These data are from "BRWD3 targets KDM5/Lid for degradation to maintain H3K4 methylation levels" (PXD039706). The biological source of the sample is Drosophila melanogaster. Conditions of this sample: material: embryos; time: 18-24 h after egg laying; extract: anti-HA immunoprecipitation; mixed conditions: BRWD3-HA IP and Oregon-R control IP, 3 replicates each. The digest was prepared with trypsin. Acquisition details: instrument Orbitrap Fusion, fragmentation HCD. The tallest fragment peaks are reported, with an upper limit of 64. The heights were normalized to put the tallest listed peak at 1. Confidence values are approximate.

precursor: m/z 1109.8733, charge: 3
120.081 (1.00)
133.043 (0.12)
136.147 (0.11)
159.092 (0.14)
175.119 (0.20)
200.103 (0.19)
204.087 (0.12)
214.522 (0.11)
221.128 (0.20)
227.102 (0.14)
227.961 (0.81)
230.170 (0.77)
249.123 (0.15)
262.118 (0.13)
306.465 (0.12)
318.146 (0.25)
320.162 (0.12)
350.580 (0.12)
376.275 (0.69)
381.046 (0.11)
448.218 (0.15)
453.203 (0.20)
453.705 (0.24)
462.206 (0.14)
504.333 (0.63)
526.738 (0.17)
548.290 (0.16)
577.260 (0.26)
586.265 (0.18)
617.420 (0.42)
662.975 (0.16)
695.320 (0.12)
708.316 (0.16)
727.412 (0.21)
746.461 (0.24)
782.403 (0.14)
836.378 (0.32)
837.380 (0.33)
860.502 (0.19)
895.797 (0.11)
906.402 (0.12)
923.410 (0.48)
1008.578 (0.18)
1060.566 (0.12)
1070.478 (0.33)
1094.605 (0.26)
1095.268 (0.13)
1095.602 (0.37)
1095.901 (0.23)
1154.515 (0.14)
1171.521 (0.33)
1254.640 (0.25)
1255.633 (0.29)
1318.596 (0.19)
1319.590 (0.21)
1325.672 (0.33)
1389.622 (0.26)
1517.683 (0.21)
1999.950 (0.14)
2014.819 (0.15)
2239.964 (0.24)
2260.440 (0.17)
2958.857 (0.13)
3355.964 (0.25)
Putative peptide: (tmt)-SSGSC(cam)QSFTFAQVGSELAC(cam)SFNELQK(tmt), probability 0.99
Calculated mass: 3326.5953 Da
Backbone bonds with an ion: 17 of 25
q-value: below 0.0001
Source protein: UDP-glucose:glycoprotein glucosyltransferase (Uggt, Q09332)
Residues: 127-152
Neutral mass: 3326.598 Da
Order taken from the database: S1-S4, V13-L17, S20-F21
What each peak is:
m/z 120.081: imm(F)
m/z 133.043: imm(C(cam))
m/z 200.103: internal-AQ
m/z 221.128: internal-FT-CO
m/z 230.170: tag ion
m/z 249.123: internal-FT
m/z 262.118: internal-FN
m/z 320.162: internal-TFA
m/z 376.275: y1
m/z 448.218: internal-TFAQ
m/z 504.333: y2
m/z 548.290: b4
m/z 617.420: y3
m/z 708.316: b5
m/z 746.461: y4
m/z 836.378: b6
m/z 837.380: b6 isotope
m/z 860.502: y5
m/z 923.410: b7
m/z 1070.478: b8
m/z 1094.605: y7
m/z 1171.521: b9
m/z 1254.640: y8
m/z 1255.633: y8 isotope
m/z 1318.596: b10
m/z 1319.590: b10 isotope
m/z 1325.672: y9
m/z 1389.622: b11
m/z 1517.683: b12